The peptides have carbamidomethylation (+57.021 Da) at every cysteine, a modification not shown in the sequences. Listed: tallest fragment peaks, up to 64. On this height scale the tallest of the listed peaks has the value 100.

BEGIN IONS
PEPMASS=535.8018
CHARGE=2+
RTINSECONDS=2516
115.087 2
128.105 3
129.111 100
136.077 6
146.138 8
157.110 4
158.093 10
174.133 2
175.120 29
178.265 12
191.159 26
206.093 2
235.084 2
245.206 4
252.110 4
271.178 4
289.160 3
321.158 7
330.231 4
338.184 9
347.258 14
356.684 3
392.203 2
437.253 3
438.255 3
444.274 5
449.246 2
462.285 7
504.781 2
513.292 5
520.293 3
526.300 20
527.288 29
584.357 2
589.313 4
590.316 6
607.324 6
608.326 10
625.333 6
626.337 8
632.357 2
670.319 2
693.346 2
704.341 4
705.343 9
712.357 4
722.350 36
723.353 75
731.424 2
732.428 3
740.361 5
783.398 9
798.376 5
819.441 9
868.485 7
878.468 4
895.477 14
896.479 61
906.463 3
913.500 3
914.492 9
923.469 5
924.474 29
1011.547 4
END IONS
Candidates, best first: {"RGAAMGPAALR": 0.98}
Calculated monoisotopic mass: 1069.5815 Da
Share of listed intensity explained: 40%
Bonds covered: 5 of 10
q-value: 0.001
Protein's organism: Rhizobium etli
Fragment assignments: 129.111: a1 | 157.110: y1-H2O | 158.093: y1-NH3 | 175.120: y1 | 271.178: y2-NH3 | 356.684: b8^2+ | 392.203: b9^2+ | 527.288: precursor-NH3^2+ | 584.357: y6 | 712.357: b8 | 783.398: b9 | 868.485: a10 | 878.468: b10-H2O | 896.479: b10 | 914.492: y10

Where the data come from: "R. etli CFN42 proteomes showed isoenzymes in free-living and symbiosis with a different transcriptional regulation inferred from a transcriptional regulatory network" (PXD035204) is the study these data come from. The sample analysed here came from Rhizobium etli CFN 42. Conditions of this sample: strain: CFN42; material: bacteroids from root nodules; setting: symbiosis with Phaseolus vulgaris; time: 18 days post-inoculation. The peptides result from digestion with trypsin. Mass spectrometer LTQ, fragmentation HCD.